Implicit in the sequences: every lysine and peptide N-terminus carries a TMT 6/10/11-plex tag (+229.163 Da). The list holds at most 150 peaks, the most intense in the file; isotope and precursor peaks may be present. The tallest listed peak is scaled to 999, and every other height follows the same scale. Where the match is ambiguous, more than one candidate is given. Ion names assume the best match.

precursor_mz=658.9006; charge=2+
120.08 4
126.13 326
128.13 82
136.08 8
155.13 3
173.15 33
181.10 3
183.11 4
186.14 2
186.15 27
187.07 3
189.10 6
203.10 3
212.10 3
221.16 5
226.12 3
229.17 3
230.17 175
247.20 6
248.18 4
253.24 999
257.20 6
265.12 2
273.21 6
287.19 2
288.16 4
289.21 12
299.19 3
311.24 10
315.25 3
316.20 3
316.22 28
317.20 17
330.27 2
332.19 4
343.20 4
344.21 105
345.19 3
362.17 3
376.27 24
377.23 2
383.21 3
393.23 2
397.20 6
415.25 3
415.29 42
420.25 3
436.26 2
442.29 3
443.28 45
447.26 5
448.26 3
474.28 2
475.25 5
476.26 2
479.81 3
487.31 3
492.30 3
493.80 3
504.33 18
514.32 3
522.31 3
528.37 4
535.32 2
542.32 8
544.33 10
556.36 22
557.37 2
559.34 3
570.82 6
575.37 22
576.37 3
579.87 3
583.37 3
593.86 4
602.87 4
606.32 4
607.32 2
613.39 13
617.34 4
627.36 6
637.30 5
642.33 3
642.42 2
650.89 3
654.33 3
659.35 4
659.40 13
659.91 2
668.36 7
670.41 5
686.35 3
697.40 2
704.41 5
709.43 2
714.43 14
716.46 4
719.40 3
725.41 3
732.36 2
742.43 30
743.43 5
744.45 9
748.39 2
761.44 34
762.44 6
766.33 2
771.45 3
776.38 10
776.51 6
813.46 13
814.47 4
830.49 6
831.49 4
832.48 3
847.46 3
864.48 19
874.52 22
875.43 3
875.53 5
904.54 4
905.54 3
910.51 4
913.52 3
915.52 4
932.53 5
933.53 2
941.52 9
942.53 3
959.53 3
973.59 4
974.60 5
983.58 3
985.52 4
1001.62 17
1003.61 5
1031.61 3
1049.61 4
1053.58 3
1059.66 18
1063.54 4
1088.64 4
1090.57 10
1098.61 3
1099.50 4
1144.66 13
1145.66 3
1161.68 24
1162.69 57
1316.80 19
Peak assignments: 376.27 y1, 504.33 y2, 575.37 y3, 704.41 y4, 761.44 y5, 874.52 y6, 973.59 y7, 344.21 b1, 443.28 b2, 556.36 b3, 613.39 b4, 742.43 b5, 813.46 b6, 941.52 b7, 725.41 b5-NH3, 316.22 a1, 415.29 a2, 528.37 a3, 714.43 a5, 913.52 a7, 1316.80 parent, 230.17 tag ion, 126.13 tag reporter, 128.13 tag reporter, 557.37 b3 13C, 576.37 y3 13C, 743.43 b5 13C, 762.44 y5 13C, 814.47 b6 13C, 875.53 y6 13C, 942.53 b7 13C
Match: NVLGEAQK
Probability: 99%
Also possible: none in contention
Modifications: only the fixed ones
Molecular formula: C52[13C]8H103N13[15N]2O17
Monoisotopic mass: 1315.7865 Da
Precursor mass error: +0.1 ppm
Source protein: Immunoglobulin G-binding protein A (spa, P38507)
Position in protein: 77-84
Species: Staphylococcus aureus
Neutral mass: 1315.787 Da
Cleavage: one end was not made by the enzyme

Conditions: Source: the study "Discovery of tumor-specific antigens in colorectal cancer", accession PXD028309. Origin (species): Homo sapiens. Sample conditions: material: colon tissue (tumor and matched normal adjacent tissue); clinical group: colorectal cancer patient; extract: MHC class I immunoprecipitation (W6/32); tmt channels: normal adjacent tissue (126) and tumor (127N). The proteins had been digested by trypsin. For these measurements the instrument was Orbitrap Exploris 480.